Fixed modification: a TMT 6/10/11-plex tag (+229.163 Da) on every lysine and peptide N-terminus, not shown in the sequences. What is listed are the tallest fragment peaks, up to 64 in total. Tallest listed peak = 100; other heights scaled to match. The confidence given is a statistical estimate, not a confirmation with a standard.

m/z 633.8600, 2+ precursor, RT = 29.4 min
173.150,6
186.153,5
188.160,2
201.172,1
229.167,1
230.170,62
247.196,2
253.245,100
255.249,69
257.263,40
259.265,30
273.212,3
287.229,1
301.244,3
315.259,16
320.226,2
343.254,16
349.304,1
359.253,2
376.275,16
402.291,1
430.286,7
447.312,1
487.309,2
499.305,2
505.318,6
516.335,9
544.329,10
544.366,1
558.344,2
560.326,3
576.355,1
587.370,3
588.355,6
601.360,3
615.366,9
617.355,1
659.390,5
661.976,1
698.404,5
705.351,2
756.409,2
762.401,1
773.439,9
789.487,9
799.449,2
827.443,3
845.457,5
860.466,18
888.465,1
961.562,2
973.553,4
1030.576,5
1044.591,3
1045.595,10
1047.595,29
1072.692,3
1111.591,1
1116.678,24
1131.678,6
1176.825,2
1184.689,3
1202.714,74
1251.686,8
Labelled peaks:
- 230.170: intact tag
- 860.466: y(6)-CH4SO
- 315.259: a(1)
- 376.275: y(1)
- 343.254: b(1)
- 544.329: b(3)
- 773.439: y(5)-CH4SO
- 615.366: b(4)
- 516.335: a(3)
- 430.286: b(2)
- 588.355: y(3)-CH4SO
- 505.318: y(2)
- 698.404: b(5)-CH4SO
- 659.390: y(4)-CH4SO
- 587.370: a(4)
- 827.443: b(6)-CH4SO
- 487.309: y(2)-H2O
- 359.253: y(1)-NH3
- 762.401: b(5)
- 402.291: a(2)
Call: ISNAM(ox)EK, probable, 90%
Calculated mass: 1265.7055 Da
Source protein: TMEM205-like domain-containing protein (KIW84_074683, A0A9D4ZYX6)
Order taken from the database: none

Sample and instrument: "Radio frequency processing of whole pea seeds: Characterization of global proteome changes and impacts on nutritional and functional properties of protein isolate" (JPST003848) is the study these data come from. Sample species: Lathyrus oleraceus subsp. oleraceus. Experimental condition: material: seed protein isolate. Proteins were proteolysed with trypsin. MS used: Q Exactive.